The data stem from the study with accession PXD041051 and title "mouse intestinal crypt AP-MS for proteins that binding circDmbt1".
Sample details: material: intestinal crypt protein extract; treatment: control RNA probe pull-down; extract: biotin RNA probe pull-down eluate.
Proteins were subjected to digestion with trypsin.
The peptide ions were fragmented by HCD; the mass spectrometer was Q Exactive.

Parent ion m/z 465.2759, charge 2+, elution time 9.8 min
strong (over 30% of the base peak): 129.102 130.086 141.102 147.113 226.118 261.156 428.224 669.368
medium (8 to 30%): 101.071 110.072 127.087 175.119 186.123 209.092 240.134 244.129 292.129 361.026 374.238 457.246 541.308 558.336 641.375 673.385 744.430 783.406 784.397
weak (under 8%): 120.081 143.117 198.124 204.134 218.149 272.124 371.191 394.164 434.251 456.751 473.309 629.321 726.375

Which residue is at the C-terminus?
Lysine (K).

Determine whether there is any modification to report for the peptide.
Yes, specifically carbamidomethylation on the N-terminus.

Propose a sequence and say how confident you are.
[+57.0215]-KAAEVLNK
Confidence: fairly confident, 85%

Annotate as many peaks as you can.
129.102 -> y1-H2O | 130.086 -> y1-NH3 | 147.113 -> y1 | 186.123 -> b1 | 240.134 -> b2-NH3 | 244.129 -> y2-NH3 | 261.156 -> y2 | 272.124 -> int. AAE | 371.191 -> int. AAEV | 374.238 -> y3 | 457.246 -> b4 | 473.309 -> y4 | 673.385 -> y6 | 744.430 -> y7

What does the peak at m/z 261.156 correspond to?
That's y2 at m/z 261.156, in other words the last 2 residues (NK), charge 1+.